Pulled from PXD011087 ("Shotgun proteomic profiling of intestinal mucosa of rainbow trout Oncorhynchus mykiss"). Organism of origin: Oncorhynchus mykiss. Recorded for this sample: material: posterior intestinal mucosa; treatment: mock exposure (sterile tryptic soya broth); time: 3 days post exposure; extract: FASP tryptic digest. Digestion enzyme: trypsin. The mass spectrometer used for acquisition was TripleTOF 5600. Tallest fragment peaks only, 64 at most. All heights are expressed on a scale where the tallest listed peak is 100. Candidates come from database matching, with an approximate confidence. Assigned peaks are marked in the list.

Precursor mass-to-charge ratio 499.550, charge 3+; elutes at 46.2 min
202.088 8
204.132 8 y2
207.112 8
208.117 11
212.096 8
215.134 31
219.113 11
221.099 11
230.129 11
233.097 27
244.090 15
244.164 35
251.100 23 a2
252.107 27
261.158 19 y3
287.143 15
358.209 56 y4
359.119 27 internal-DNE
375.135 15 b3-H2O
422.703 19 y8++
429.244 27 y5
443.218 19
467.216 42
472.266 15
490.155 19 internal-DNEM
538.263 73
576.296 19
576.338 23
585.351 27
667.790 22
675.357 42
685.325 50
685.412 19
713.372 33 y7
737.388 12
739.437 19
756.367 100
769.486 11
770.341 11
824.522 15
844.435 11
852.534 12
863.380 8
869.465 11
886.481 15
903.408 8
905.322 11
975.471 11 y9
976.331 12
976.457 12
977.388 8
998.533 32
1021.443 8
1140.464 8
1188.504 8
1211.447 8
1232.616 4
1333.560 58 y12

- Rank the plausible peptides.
    YDNEMMHFAPGGK, very strong, 99%